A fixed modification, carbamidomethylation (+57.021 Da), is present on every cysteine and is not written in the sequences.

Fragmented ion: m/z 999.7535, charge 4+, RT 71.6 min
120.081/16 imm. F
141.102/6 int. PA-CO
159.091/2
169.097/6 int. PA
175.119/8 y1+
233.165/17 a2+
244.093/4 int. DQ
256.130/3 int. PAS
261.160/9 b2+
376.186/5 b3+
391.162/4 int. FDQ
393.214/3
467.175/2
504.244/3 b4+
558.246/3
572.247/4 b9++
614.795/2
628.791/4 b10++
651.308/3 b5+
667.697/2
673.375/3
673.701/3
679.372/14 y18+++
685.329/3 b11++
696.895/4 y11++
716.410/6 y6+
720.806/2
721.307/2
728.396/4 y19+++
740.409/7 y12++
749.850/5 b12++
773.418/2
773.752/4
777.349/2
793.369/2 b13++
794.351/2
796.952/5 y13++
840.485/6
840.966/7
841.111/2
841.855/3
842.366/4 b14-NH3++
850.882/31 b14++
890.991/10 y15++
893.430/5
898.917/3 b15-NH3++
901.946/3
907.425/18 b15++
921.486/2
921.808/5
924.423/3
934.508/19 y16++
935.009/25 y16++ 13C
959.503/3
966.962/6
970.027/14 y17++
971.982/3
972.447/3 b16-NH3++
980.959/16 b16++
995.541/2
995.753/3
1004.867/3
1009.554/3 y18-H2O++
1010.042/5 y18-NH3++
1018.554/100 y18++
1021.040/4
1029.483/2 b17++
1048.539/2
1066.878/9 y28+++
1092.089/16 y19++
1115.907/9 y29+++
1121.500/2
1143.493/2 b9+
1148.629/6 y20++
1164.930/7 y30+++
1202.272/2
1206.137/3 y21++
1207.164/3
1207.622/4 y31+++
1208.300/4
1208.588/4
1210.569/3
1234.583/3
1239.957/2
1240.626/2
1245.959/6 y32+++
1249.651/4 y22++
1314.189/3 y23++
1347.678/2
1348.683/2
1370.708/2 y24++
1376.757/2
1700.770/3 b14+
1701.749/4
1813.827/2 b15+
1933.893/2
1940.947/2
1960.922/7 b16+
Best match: LFDQFFGEHLLESDLFPASTSLSPFYLRPPSFLR + a sodium ion in place of a proton (+21.982 Da) (site open)
Reliability: high, 90%
Taxon: Bos taurus

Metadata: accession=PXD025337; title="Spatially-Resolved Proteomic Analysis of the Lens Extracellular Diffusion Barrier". The sample was prepared from Bos taurus. Laser capture microdissection of three cortical regions; soluble and insoluble fractions prepared; reduction, alkylation, Lys-C/trypsin digestion; LC-MS/MS on Q Exactive Plus. Conditions of this sample: material: lens cortex (laser capture microdissected). The protease used was trypsin. The instrument in this experiment was Q Exactive Plus; ions were fragmented by HCD.